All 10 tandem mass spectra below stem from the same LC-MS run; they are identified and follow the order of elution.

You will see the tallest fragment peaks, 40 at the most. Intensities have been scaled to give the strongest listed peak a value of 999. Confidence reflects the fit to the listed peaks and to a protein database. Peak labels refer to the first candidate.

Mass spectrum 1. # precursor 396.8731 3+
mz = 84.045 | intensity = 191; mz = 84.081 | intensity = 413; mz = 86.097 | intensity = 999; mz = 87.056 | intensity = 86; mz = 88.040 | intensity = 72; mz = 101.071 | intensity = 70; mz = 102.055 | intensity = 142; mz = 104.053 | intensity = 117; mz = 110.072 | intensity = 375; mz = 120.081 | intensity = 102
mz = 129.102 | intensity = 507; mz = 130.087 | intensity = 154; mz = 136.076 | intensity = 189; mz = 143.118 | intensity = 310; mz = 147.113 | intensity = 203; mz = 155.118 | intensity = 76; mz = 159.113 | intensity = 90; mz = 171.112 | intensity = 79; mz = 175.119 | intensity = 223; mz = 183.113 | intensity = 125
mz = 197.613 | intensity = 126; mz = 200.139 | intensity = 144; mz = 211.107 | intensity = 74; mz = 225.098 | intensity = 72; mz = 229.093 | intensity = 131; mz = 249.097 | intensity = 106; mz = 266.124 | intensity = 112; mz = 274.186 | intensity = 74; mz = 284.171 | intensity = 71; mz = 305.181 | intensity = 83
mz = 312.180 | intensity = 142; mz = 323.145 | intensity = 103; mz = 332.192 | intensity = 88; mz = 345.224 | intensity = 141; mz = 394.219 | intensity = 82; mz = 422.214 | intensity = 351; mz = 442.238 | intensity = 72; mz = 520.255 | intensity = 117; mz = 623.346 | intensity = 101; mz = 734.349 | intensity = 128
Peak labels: y1 +K at 147.113; y3 +SA at 305.181; y4 +H at 442.238; y6 +YE at 734.349; y1-18 at 129.102; y1-17 at 130.087; b2-17 at 211.107; a2 at 200.139; immonium E-18 at 84.045; immonium K-17 at 84.081; immonium L/I at 86.097; immonium N at 87.056; immonium E at 102.055; immonium H at 110.072; immonium Y at 136.076
Candidates:
1) LNNIYEHSAK (confidence 90%)
Matched intensity: 55%

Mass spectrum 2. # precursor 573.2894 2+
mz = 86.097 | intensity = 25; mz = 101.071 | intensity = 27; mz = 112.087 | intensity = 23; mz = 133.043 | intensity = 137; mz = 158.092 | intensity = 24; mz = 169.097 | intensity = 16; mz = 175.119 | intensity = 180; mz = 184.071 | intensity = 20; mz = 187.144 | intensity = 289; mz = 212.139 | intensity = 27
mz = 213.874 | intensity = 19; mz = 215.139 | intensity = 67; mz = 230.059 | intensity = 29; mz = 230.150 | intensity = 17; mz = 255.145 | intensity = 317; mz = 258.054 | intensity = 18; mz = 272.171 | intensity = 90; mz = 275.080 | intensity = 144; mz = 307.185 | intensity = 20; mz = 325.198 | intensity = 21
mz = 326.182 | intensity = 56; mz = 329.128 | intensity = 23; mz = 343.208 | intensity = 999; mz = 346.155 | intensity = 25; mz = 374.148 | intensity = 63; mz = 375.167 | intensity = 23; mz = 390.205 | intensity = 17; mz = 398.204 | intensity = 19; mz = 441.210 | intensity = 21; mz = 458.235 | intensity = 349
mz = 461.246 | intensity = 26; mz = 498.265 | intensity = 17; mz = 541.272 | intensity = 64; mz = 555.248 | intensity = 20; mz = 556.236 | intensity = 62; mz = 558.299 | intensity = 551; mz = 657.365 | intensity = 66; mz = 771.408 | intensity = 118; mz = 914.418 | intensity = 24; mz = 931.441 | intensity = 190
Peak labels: y1 +R at 175.119; y3 +TN at 390.205; y4 +A at 461.246; y5 +P at 558.299; y6 +V at 657.365; y7 +N at 771.408; y8 +C[Carbamidomethyl] at 931.441; b2 +TL at 215.139; b3 +C[Carbamidomethyl] at 375.167; y1-17 at 158.092; y5-17 at 541.272; y8-17 at 914.418; a2 at 187.144; internal C[Carbamidomethyl]NV at 374.148; immonium L/I at 86.097; immonium R-17 at 112.087; immonium C(cam) at 133.043
Candidates:
1) TLC[Carbamidomethyl]NVPATNR (confidence 99%)
Matched intensity: 44%

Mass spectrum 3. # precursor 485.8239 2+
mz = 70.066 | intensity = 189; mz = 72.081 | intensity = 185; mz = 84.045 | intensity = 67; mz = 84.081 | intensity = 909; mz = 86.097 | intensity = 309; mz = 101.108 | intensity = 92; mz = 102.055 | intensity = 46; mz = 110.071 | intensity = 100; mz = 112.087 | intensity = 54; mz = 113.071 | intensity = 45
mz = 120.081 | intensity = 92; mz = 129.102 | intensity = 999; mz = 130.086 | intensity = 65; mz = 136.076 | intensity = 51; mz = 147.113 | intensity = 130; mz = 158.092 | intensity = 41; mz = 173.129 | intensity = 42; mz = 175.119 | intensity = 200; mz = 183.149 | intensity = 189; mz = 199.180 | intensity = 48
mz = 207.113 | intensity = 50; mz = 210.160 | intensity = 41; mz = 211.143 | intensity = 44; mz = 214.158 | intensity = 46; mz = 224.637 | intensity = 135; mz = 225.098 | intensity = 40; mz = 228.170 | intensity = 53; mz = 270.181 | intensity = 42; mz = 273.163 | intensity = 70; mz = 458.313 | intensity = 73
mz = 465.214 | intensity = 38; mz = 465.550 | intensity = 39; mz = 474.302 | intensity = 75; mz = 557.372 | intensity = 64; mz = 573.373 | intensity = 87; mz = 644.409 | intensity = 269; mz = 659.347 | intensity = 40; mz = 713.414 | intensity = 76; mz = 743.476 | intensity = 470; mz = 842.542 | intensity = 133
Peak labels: y1 +R at 175.119; y4 +IVS at 474.302; y5 +V at 573.373; y6 +A at 644.409; y7 +V at 743.476; y8 +V at 842.542; b2 +KV at 228.170; y1-17 at 158.092; b2-18 at 210.160; b2-17 at 211.143; a1 at 101.108; internal VVA at 270.181; immonium V at 72.081; immonium K-17 at 84.081; immonium L/I at 86.097; immonium R-17 at 112.087
Candidates:
1) KVVAVIVSR (confidence 99%)
Matched intensity: 52%
Taxon: Dreissena polymorpha

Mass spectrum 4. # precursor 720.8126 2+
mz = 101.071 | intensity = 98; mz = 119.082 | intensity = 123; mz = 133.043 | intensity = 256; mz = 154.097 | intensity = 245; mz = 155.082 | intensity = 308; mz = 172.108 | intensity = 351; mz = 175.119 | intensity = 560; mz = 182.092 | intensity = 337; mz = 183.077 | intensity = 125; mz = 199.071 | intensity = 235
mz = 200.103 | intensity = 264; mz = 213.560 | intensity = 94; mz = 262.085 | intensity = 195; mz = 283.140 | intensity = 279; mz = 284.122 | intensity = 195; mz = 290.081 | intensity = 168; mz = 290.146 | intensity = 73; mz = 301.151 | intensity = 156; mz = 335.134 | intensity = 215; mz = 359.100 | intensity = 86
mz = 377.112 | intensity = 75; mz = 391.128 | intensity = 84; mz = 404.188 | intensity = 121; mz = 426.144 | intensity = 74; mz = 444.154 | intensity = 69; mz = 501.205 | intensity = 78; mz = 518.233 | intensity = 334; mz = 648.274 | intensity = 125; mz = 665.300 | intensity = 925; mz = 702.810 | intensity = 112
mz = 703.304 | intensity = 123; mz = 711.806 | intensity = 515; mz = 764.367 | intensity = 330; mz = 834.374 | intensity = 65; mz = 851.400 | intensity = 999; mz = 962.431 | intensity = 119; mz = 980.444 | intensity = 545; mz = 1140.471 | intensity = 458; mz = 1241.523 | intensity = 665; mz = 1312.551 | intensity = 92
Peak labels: y1 +R at 175.119; y2 +D at 290.146; y3 +N at 404.188; y4 +N at 518.233; y5 +F at 665.300; y6 +V at 764.367; y7 +S at 851.400; y8 +E at 980.444; y9 +C[Carbamidomethyl] at 1140.471; y10 +T at 1241.523; y11 +A at 1312.551; b2 +QA at 200.103; b3 +T at 301.151; y4-17 at 501.205; y5-17 at 648.274; y7-17 at 834.374; y8-18 at 962.431; b2-18 at 182.092; b2-17 at 183.077; b3-18 at 283.140; b3-17 at 284.122; b4-17 at 444.154; a1 at 101.071; a2 at 172.108; precursor-18^2 at 711.806; internal TC[Carbamidomethyl] at 262.085; internal C[Carbamidomethyl]E at 290.081; internal C[Carbamidomethyl]ES-18 at 359.100; internal C[Carbamidomethyl]ES at 377.112; internal TC[Carbamidomethyl]E at 391.128; immonium C(cam) at 133.043
Candidates:
1) QATC[Carbamidomethyl]ESVFNNDR (confidence 99%)
Matched intensity: 85%
Taxon: Dreissena polymorpha

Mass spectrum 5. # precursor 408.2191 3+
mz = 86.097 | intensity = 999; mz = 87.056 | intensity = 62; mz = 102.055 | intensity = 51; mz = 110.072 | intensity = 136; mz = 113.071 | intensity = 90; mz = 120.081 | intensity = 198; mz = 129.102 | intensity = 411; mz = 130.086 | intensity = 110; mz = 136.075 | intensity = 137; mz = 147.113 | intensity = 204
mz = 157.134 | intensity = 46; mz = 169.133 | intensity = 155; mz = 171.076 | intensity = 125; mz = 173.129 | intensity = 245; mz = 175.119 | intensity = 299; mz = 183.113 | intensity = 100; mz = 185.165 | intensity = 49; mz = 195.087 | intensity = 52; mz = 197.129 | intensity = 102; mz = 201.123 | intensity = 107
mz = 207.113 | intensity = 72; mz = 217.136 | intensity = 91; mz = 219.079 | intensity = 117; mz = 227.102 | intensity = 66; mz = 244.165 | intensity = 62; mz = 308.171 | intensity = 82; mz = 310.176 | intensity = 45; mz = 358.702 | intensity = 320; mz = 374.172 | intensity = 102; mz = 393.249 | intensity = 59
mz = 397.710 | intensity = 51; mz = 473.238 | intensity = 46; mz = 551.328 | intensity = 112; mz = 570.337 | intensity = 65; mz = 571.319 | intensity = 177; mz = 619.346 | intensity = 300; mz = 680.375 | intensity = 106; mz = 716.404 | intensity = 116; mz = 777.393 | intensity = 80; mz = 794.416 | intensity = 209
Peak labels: y1 +R at 175.119; y4 +TFK at 551.328; y5 +E at 680.375; y6 +N at 794.416; y6^2 at 397.710; y6-17 at 777.393; a2 at 201.123; immonium L/I at 86.097; immonium N at 87.056; immonium E at 102.055; immonium F at 120.081
Candidates:
1) LDSLNETFKR (confidence 90%)
Matched intensity: 38%
Taxon: Dreissena polymorpha

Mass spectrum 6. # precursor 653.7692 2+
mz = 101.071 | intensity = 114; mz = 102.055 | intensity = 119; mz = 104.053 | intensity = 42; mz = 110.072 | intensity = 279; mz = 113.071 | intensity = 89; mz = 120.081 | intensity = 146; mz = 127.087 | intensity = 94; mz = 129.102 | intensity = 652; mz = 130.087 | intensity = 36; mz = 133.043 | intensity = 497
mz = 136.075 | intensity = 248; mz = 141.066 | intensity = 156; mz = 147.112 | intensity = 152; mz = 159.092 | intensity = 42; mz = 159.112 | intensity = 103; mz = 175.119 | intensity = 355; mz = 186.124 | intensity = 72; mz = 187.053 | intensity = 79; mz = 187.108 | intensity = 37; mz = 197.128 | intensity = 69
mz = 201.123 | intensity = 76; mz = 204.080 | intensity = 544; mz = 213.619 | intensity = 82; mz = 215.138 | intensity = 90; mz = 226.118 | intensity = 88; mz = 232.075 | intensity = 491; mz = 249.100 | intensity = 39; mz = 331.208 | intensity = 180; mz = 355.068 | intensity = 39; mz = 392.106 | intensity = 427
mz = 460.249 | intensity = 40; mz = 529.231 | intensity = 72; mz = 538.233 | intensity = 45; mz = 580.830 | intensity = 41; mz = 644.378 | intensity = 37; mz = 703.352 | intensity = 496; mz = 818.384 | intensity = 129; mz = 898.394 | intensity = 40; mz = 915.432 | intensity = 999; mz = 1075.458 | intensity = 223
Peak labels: y1 +R at 175.119; y3 +GV at 331.208; y4 +E at 460.249; y6 +GW at 703.352; y7 +D at 818.384; y8 +P at 915.432; y9 +C[Carbamidomethyl] at 1075.458; y9^2 at 538.233; b2 +C[Carbamidomethyl]A at 232.075; b3 +C[Carbamidomethyl] at 392.106; y8-17 at 898.394; y9-18^2 at 529.231; a1 at 133.043; a2 at 204.080; immonium E at 102.055; immonium W at 159.092
Candidates:
1) C[Carbamidomethyl]AC[Carbamidomethyl]PDGWEGVR (confidence 99%)
Matched intensity: 62%
Taxon: Dreissena polymorpha

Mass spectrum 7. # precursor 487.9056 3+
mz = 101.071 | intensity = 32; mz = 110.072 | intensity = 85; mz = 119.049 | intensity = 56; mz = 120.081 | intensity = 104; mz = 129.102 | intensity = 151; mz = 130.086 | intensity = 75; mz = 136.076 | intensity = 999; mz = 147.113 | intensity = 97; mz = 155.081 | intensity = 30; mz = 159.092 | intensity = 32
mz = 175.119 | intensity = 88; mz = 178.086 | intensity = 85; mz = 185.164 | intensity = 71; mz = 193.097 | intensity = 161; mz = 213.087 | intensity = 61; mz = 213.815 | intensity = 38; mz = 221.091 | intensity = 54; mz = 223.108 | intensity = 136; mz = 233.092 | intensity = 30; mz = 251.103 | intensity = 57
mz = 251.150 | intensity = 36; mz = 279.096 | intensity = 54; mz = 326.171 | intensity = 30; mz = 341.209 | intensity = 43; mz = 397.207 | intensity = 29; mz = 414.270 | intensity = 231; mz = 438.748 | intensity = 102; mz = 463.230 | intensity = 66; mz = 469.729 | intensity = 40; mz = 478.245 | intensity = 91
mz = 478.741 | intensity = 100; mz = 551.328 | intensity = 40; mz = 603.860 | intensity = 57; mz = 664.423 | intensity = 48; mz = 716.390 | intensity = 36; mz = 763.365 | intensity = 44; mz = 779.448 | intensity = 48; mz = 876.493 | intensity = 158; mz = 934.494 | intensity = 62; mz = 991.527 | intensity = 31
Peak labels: y1 +K at 147.113; y4 +PGI at 414.270; y5 +H at 551.328; y6 +I at 664.423; y7 +D at 779.448; y8 +P at 876.493; y8^2 at 438.748; y9 +D at 991.527; b2 +YS at 251.103; y1-18 at 129.102; y1-17 at 130.086; b2-18 at 233.092; a2 at 223.108; internal PG at 155.081; internal GY-28 at 193.097; internal DP at 213.087; internal GY at 221.091; internal IH at 251.150; internal YD at 279.096; internal PDI at 326.171; internal PDIH at 463.230; immonium H at 110.072; immonium Y at 136.076
Candidates:
1) YSGYDPDIHPGIK (confidence 99%)
Matched intensity: 73%
Taxon: Dreissena polymorpha

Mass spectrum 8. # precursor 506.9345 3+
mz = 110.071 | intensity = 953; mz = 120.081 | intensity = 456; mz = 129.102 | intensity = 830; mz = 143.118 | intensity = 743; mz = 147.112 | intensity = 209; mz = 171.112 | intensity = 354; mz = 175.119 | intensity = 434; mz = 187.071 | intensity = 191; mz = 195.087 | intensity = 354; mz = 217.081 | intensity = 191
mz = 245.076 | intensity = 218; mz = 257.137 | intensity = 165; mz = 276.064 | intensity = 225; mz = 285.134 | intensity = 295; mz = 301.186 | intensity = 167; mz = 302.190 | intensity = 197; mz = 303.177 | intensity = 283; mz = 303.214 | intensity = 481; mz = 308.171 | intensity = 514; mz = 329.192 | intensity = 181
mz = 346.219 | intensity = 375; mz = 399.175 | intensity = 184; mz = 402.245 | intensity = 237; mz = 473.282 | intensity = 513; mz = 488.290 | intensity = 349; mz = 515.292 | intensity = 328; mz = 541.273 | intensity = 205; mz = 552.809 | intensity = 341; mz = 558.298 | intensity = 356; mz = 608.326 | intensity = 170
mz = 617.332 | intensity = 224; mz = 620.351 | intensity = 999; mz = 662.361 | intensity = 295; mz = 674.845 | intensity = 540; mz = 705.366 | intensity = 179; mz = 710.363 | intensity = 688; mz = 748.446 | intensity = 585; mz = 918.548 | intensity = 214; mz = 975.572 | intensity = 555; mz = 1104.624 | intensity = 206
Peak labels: y1 +R at 175.119; y3 +AG at 303.177; y4 +V at 402.245; y5 +A at 473.282; y6 +F at 620.351; y7 +K at 748.446; y9 +GL at 918.548; y10 +G at 975.572; y10^2 at 488.290; y11 +E at 1104.624; y11^2 at 552.809; y12^2 +E at 617.332; y13^2 +D at 674.845; y14^2 +A at 710.363; b2 +VA at 171.112; y12-18^2 at 608.326; a2 at 143.118; internal AD at 187.071; internal DE-28 at 217.081; internal DE at 245.076; immonium F at 120.081
Candidates:
1) VADEEGGLKFAVAGR (confidence 99%)
Matched intensity: 57%
Taxon: Dreissena polymorpha

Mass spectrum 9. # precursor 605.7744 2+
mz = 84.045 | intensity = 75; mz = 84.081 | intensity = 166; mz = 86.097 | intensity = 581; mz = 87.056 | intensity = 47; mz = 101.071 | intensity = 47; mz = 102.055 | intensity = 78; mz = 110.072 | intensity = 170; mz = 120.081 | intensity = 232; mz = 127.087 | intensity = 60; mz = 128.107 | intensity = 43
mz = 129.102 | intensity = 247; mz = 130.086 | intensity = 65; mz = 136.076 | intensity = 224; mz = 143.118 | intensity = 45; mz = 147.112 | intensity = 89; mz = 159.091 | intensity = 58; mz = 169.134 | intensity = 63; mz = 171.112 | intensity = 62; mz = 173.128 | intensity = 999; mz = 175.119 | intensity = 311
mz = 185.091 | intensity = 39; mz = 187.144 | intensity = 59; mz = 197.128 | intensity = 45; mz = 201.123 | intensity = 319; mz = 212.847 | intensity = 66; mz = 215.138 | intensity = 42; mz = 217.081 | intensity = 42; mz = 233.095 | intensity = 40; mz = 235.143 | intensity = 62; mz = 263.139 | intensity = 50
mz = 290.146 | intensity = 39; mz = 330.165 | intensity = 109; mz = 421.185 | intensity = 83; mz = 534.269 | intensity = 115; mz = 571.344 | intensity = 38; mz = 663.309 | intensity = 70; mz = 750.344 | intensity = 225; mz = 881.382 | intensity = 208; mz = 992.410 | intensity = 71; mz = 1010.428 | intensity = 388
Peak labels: y1 +R at 175.119; y2 +D at 290.146; y3 +M at 421.185; y4 +L at 534.269; y5 +E at 663.309; y6 +S at 750.344; y7 +M at 881.382; y8 +E at 1010.428; b2 +SI at 201.123; b3 +E at 330.165; y8-18 at 992.410; a2 at 173.128; internal SE at 217.081; immonium E-18 at 84.045; immonium L/I at 86.097; immonium E at 102.055
Candidates:
1) SIEMSELMDR (confidence 99%)
Matched intensity: 64%

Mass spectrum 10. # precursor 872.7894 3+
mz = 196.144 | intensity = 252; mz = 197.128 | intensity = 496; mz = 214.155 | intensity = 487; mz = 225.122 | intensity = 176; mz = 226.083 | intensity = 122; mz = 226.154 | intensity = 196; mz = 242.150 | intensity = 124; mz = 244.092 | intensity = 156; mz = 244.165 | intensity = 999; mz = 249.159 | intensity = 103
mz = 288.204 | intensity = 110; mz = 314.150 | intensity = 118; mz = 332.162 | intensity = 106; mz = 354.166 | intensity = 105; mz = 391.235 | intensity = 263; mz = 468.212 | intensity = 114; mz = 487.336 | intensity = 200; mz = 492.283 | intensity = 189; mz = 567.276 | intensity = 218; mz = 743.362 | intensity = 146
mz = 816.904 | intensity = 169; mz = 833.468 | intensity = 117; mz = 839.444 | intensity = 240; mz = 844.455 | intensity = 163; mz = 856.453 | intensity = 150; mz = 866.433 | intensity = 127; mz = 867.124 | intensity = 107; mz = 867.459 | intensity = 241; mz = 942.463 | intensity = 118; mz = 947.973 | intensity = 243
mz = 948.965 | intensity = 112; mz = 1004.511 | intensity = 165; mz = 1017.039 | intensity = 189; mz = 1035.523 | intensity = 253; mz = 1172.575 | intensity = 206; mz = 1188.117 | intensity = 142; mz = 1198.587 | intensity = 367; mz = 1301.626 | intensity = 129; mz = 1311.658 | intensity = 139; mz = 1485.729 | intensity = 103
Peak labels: y2 +PK at 244.165; y3 +F at 391.235; y4 +T at 492.283; y11 at 1311.658; y14^2 +PIR at 839.444; y17^2 +QNL at 1017.039; y20^2 +ENV at 1188.117; b2 +QI at 242.150; y2-18 at 226.154; b2-17 at 225.122; b3-17 at 354.166; b4-17 at 468.212; b5-17 at 567.276; b14-18^2 at 816.904; b15-18^2 at 866.433; b16-18^2 at 947.973; b17-18^2 at 1004.511; a2 at 214.155; precursor-17^3 at 867.124; internal EN-18 at 226.083; internal EN at 244.092; precursor-17^3 isotope at 867.459
Candidates:
1) QIENVQNLPIRDDDVYLVTFPK (confidence 90%)
Matched intensity: 60%
Taxon: Dreissena polymorpha

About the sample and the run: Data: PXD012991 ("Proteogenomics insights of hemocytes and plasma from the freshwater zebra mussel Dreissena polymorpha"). Sample species: Dreissena polymorpha. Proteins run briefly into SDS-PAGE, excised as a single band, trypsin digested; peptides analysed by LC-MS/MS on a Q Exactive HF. The enzyme used for digestion was trypsin.